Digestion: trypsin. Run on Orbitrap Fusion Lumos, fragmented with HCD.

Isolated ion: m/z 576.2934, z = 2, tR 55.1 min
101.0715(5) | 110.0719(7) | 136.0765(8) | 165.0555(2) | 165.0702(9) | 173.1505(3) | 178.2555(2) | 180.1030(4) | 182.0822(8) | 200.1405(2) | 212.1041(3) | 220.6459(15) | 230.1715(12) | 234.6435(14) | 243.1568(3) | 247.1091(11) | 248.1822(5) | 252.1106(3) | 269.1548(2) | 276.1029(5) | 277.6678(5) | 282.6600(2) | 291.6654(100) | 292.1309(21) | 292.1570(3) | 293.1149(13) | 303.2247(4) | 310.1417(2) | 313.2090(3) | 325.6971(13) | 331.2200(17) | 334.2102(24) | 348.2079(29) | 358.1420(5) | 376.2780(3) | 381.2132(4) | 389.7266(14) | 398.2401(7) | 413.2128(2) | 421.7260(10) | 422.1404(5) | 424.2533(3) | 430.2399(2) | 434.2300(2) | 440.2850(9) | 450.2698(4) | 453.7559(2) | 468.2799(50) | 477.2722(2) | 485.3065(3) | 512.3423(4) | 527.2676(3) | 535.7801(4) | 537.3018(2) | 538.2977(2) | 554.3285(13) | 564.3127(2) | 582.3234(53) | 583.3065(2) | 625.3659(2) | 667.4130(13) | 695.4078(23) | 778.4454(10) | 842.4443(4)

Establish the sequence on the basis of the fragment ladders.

A neutral mass of 1150.572 Da follows from the precursor at m/z 576.2934 with charge 2+.

The b series is read from the N-terminus and starts from a proton (1.007):
b1 331.2200: +330.2127 = T with the terminal +229.16
b2 468.2799: +137.0599 = H
b3 582.3234: +114.0435 = N
b4 695.4078: +113.0844 = L/I
b5 842.4443: +147.0365 = M(+15.99)
From the end of the b ladder to the whole peptide (MH+, less water): 291.12 = a gap (could be Q + Y, in either order)

Together the steps give [+229.1629]-THNLM[+15.9949][291.12], with each open stretch written as its mass. Leu and Ile weigh the same, so both are written L.

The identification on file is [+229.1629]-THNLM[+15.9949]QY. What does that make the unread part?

QY weighs 291.122, for the gap of 291.12.
Whole peptide: calculated 1150.564 Da, measured 1150.572.

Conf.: firm
Explained peaks:
101.0715,imm(Q)
110.0719,imm(H)
136.0765,imm(Y)
182.0822,y1
230.1715,intact tag
252.1106,internal HN
276.1029,internal M[+15.9949]Q
292.1309,y2-H2O
293.1149,y2-NH3
303.2247,a1
310.1417,y2
331.2200,b1
348.2079,b4²⁺
413.2128,b5-NH3²⁺
421.7260,b5²⁺
440.2850,a2
450.2698,b2-H2O
468.2799,b2
554.3285,a3
564.3127,b3-H2O
582.3234,b3
667.4130,a4
695.4078,b4
778.4454,b5-CH4SO
842.4443,b5